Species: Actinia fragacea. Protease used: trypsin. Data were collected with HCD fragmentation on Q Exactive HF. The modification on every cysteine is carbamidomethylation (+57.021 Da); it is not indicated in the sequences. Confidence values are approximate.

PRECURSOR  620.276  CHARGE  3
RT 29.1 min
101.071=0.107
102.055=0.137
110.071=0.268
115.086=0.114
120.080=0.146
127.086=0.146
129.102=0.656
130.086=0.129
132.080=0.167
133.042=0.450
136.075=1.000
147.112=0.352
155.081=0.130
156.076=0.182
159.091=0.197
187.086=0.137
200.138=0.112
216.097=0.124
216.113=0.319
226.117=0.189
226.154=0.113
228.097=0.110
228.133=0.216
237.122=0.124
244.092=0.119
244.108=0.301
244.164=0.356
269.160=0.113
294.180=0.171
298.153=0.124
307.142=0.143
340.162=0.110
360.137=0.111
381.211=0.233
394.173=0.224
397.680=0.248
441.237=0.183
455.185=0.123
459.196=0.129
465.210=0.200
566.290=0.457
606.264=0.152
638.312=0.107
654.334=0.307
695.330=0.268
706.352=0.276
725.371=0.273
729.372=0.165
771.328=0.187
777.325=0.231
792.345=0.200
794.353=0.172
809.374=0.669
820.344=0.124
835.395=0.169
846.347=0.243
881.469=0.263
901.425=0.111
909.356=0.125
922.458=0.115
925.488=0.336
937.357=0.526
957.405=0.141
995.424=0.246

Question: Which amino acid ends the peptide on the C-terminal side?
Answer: Lysine (K)

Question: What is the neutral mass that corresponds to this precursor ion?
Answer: With 1.00728 as the proton mass, (m/z − 1.00728) × 3 = 1857.806 Da.

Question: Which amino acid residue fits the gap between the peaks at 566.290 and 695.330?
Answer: For a gap of 129.040, the match is glutamate (E), with residue mass 129.043.

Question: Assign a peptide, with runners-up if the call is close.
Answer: YTGHFGGGCINEGQSFK
Reliability: 99%

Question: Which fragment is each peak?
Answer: imm(Q) at 101.071, imm(E) at 102.055, imm(H) at 110.071, imm(F) at 120.080, y1-H2O+ at 129.102, y1-NH3+ at 130.086, imm(C(cam)) at 133.042, imm(Y) at 136.075, y1+ at 147.112, a2+ at 237.122, y2+ at 294.180, y3+ at 381.211, b4+ at 459.196, y5+ at 566.290, b5+ at 606.264, y6+ at 695.330, b8+ at 777.325, y7-NH3+ at 792.345, y7+ at 809.374, a9+ at 909.356, y8+ at 922.458, b9+ at 937.357

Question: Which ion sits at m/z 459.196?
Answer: Ion b4+ is the peak at m/z 459.196: the first 4 residues (YTGH), charge 1+.

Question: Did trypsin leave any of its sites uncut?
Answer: No missed sites.